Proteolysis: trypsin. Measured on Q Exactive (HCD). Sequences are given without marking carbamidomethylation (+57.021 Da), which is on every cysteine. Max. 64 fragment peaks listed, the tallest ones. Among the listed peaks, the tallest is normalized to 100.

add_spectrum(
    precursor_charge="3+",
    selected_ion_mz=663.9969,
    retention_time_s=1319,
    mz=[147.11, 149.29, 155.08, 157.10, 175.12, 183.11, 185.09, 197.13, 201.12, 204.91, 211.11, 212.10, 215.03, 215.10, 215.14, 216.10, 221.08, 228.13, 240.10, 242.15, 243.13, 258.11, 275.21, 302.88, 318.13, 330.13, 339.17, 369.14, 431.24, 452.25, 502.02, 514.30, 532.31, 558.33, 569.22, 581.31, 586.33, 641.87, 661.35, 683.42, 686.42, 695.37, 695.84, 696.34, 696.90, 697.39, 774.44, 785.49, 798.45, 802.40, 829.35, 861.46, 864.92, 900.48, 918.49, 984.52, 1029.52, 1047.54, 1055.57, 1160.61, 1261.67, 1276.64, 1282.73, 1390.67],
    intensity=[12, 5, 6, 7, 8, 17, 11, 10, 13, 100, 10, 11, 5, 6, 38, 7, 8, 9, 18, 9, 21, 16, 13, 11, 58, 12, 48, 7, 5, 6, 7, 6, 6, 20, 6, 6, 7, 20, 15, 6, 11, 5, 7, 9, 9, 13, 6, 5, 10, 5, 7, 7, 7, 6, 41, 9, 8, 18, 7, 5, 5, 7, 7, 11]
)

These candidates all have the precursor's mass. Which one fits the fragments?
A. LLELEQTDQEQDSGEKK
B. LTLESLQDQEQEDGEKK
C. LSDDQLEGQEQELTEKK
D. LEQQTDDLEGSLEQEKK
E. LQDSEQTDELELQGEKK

Option D, LEQQTDDLEGSLEQEKK. b and y ion matches: 2 for A, 4 for B, 3 for C, 13 for D and 3 for E.

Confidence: 0.90
Assignments: 918.49 is y8; 215.14 is a2; 243.13 is b2; 1047.54 is y9; 661.35 is y5; 275.21 is y2; 147.11 is y1; 1390.67 is y12; 696.34 is y12^2 isotope; 1029.52 is y9-H2O; 695.84 is y12^2; 861.46 is y7; 774.44 is y6; 900.48 is y8-H2O; 514.30 is y4-H2O; 532.31 is y4; 1160.61 is y10; 431.24 is y7^2